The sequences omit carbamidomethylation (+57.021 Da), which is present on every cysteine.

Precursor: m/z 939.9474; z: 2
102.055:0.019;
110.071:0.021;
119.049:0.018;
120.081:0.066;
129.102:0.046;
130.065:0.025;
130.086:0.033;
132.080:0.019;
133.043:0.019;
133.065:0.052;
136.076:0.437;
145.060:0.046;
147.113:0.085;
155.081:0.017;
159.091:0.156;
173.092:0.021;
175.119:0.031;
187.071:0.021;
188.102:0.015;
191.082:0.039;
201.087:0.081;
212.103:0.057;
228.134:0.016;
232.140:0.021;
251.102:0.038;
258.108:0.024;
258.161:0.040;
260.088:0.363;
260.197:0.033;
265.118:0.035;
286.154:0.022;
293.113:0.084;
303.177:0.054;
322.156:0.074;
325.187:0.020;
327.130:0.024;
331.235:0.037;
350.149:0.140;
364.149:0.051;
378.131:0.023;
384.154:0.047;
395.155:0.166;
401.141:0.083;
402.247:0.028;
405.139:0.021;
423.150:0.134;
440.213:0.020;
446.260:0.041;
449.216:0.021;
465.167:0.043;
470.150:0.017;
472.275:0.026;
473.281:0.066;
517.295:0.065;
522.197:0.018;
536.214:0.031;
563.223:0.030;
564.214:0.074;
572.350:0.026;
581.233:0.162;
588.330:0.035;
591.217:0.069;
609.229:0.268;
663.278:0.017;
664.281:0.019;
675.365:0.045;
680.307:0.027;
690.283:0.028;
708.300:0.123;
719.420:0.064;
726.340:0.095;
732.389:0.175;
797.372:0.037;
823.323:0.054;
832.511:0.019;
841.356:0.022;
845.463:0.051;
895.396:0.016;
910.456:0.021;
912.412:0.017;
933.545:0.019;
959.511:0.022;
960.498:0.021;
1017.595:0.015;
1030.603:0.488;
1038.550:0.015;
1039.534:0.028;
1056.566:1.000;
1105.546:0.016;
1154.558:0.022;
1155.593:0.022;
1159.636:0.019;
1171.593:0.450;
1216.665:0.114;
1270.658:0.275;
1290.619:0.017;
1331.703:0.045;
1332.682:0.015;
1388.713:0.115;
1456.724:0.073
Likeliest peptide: SGDYWVDPNLGSAADAIK (99%)
Calculated mass: 1877.8796 Da
Precursor error: +0.4 ppm
Share of listed intensity explained: 67%
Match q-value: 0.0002
Protein's organism: Danio rerio
Order not fixed by the main ion series: S1-G2
Annotated peaks: y1 +K (147.113) | y2 +I (260.197) | y3 +A (331.235) | y4 +D (446.260) | y5 +A (517.295) | y6 +A (588.330) | y7 +S (675.365) | y8 +G (732.389) | y9 +L (845.463) | y10 +N (959.511) | y11 +P (1056.566) | y12 +D (1171.593) | y13 +V (1270.658) | y14 +W (1456.724) | b2 +SG (145.060) | b3 +D (260.088) | b4 +Y (423.150) | b5 +W (609.229) | b6 +V (708.300) | b7 +D (823.323) | y1-H2O (129.102) | y1-NH3 (130.086) | y11-H2O (1038.550) | y11-NH3 (1039.534) | y12-NH3 (1154.558) | b4-H2O (405.139) | b5-H2O (591.217) | b6-H2O (690.283) | a4 (395.155) | a5 (581.233) | a6 (680.307) | AD internal (187.071) | PN internal (212.103) | NL internal (228.134) | AAD internal (258.108) | WV-CO internal (258.161) | WV internal (286.154) | YW-CO internal (322.156) | PNL internal (325.187) | DPN internal (327.130) | YW internal (350.149) | DPNL internal (440.213) | YWV internal (449.216) | GDYW internal (522.197) | Y immonium (136.076) | W immonium (159.091)

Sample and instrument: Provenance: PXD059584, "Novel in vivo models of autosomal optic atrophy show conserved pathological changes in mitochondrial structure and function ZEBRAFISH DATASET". The sample was sourced from Danio rerio. The study tests how loss of Opa1, the gene behind autosomal optic atrophy, affects mitochondrial proteins in vivo, using zebrafish opa1 crispant larvae. Heads of opa1 crispant and buffer-injected control larvae at about 123 hours post fertilisation were compared by label-free proteomics. Sample conditions: material: larval heads. Enzyme: trypsin. Instrument used: Q Exactive. Charge deconvolution was applied to those fragments whose charge was readable.